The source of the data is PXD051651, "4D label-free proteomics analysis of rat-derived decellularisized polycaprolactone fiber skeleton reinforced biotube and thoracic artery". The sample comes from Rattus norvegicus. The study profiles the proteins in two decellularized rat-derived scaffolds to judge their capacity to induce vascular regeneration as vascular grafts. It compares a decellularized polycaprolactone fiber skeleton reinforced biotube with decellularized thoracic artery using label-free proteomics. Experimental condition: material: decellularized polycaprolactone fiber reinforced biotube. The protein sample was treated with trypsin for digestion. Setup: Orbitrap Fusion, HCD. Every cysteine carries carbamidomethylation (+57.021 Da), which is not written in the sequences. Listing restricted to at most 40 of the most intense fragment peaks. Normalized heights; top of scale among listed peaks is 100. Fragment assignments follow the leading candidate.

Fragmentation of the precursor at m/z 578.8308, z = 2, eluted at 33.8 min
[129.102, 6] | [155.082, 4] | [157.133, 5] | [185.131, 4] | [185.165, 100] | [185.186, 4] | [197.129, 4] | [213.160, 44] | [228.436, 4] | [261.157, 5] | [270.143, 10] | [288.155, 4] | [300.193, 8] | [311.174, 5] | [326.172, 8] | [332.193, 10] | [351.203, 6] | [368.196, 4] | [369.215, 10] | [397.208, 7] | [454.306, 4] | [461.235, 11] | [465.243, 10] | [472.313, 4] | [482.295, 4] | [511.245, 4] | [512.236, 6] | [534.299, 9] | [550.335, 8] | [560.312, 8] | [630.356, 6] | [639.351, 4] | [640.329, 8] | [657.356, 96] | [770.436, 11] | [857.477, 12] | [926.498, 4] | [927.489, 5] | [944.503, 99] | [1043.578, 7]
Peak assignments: 261.16 (y2 +NK) | 332.19 (y3 +A) | 461.24 (y4 +E) | 560.31 (y5 +V) | 657.36 (y6 +P) | 770.44 (y7 +L) | 857.48 (y8 +S) | 944.50 (y9 +S) | 1043.58 (y10 +V) | 213.16 (b2 +LV) | 300.19 (b3 +S) | 129.10 (y1-H2O) | 639.35 (y6-H2O) | 640.33 (y6-NH3) | 926.50 (y9-H2O) | 927.49 (y9-NH3) | 369.22 (b4-H2O) | 482.30 (b5-H2O) | 185.17 (a2) | 197.13 (PV internal) | 270.14 (SSL-H2O internal) | 288.16 (SSL internal) | 326.17 (PVE internal) | 397.21 (PVEA internal)
Peptide: LVSSLPVEANK (99%)
Mods: none
Molecular formula: C51H89N13O17
Precursor error: -2.5 ppm
Matched intensity: 85%
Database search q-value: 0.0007